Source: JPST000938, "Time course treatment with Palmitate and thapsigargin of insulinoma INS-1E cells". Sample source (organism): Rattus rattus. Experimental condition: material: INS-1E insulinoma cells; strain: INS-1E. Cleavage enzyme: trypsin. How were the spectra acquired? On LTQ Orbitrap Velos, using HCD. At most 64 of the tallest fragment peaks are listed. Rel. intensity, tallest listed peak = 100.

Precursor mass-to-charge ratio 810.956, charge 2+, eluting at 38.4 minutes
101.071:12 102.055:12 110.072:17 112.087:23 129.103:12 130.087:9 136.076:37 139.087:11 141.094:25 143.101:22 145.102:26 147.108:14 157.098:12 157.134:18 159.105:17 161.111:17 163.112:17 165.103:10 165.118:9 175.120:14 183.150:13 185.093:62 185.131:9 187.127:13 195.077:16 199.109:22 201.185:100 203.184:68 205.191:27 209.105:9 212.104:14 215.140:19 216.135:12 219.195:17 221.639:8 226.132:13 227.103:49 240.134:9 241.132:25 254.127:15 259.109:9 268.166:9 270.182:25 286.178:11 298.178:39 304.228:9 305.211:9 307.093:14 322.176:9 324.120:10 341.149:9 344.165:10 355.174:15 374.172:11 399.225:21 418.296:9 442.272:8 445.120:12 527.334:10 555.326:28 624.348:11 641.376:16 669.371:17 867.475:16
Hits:
* (ac)-AALTRNPEFQK(itraq8), 0.99
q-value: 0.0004; Stretches of unproven order: A1-A2, P7-K11
Fragment ions:
101.071 12 imm. Q
102.055 12 imm. E
110.072 17 ?
112.087 23 imm. R-NH3
129.103 12 ?
130.087 9 ?
136.076 37 ?
139.087 11 ?
141.094 25 ?
143.101 22 ?
145.102 26 ?
147.108 14 ?
157.098 12 a2
157.134 18 ?
159.105 17 ?
161.111 17 ?
163.112 17 ?
165.103 10 ?
165.118 9 ?
175.120 14 ?
183.150 13 ?
185.093 62 b2
185.131 9 ?
187.127 13 ?
195.077 16 ?
199.109 22 ?
201.185 100 ?
203.184 68 ?
205.191 27 ?
209.105 9 ?
212.104 14 ?
215.140 19 ?
216.135 12 ?
219.195 17 ?
221.639 8 ?
226.132 13 ?
227.103 49 ?
240.134 9 ?
241.132 25 ?
254.127 15 ?
259.109 9 ?
268.166 9 ?
270.182 25 a3
286.178 11 ?
298.178 39 b3
304.228 9 ?
305.211 9 whole tag
307.093 14 ?
322.176 9 ?
324.120 10 ?
341.149 9 ?
344.165 10 ?
355.174 15 ?
374.172 11 ?
399.225 21 b4
418.296 9 ?
442.272 8 ?
445.120 12 ?
527.334 10 a5
555.326 28 b5
624.348 11 ?
641.376 16 a6
669.371 17 b6
867.475 16 ?